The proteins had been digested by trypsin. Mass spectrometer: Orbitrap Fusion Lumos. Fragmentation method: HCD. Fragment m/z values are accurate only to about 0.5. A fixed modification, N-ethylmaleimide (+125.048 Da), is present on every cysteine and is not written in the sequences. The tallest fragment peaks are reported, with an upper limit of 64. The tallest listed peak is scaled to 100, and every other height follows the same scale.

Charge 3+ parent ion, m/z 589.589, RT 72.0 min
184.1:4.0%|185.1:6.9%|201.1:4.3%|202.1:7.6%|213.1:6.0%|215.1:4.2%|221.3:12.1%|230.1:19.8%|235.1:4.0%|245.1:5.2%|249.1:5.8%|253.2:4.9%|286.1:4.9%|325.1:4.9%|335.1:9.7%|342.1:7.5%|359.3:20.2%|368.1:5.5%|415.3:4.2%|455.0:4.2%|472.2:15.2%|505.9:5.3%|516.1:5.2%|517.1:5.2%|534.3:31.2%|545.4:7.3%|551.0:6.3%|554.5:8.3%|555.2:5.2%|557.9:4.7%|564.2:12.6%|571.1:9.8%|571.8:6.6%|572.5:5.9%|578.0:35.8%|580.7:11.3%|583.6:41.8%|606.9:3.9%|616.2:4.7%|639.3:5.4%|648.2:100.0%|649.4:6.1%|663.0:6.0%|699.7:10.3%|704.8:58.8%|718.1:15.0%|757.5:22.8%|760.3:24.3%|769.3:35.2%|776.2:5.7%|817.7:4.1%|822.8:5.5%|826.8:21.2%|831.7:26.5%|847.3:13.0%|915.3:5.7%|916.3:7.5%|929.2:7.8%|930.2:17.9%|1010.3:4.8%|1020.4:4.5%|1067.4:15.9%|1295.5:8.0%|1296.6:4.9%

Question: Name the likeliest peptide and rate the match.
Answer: NDEICGYEFVHMGK
P(correct): 99%

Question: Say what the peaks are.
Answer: 202.1 -> a2 | 213.1 -> b2-NH3 | 230.1 -> b2 | 286.1 -> y5^2+ | 335.1 -> y3 | 342.1 -> b3-NH3 | 472.2 -> y4 or b4 | 505.9 -> y8^2+ | 534.3 -> y9^2+ | 571.1 -> y5 | 583.6 -> parent-H2O^3+ | 648.2 -> y10^2+ or b10^2+ | 704.8 -> y11^2+ | 718.1 -> y6 | 760.3 -> y12-H2O^2+ | 769.3 -> y12^2+ | 826.8 -> y13^2+ | 847.3 -> y7 | 1010.3 -> y8 | 1067.4 -> y9 | 1295.5 -> y10 or b10

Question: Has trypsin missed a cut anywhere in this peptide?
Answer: No site was missed.